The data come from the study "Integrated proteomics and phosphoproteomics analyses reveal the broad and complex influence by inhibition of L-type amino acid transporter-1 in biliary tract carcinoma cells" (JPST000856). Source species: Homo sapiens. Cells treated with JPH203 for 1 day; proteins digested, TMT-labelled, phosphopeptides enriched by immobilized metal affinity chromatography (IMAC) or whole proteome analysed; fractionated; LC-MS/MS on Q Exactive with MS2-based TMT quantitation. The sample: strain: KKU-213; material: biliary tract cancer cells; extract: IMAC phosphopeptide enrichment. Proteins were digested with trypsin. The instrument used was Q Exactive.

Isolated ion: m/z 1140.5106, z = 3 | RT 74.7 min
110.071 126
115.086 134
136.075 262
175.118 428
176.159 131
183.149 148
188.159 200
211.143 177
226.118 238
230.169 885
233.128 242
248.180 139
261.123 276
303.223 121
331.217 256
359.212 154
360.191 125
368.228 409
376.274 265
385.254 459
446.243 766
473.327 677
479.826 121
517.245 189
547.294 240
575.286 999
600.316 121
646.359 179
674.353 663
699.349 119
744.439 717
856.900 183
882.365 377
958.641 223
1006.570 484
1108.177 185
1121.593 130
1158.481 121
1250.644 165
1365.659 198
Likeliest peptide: [TMT6plex]-TDEVPAGGSRS[Phospho]EAEDEDDEDYVPYVPLR
Match probability: 75%
Other possibilities: [TMT6plex]-TDEVPAGGS[Phospho]RSEAEDEDDEDYVPYVPLR (confidence 20%)
Protein's organism: Homo sapiens
Peak identities for the first candidate:
110.071 126 ?
115.086 134 ?
136.075 262 Y immonium
175.118 428 y1
176.159 131 ?
183.149 148 int(PL-CO)
188.159 200 ?
211.143 177 int(PL)
226.118 238 int(PAG)
230.169 885 cleaved tag
233.128 242 int(PY-CO)
248.180 139 ?
261.123 276 int(PY)
303.223 121 a1
331.217 256 b1
359.212 154 ?
360.191 125 int(YVP)
368.228 409 y3-NH3
376.274 265 ?
385.254 459 y3
446.243 766 b2
473.327 677 ?
479.826 121 ?
517.245 189 ?
547.294 240 a3
575.286 999 b3
600.316 121 b10++
646.359 179 a4
674.353 663 b4
699.349 119 b12-H3PO4++
744.439 717 y6
856.900 183 b15-H3PO4++
882.365 377 ?
958.641 223 ?
1006.570 484 y8
1108.177 185 ?
1121.593 130 y9
1158.481 121 b20-H3PO4++
1250.644 165 y10
1365.659 198 y11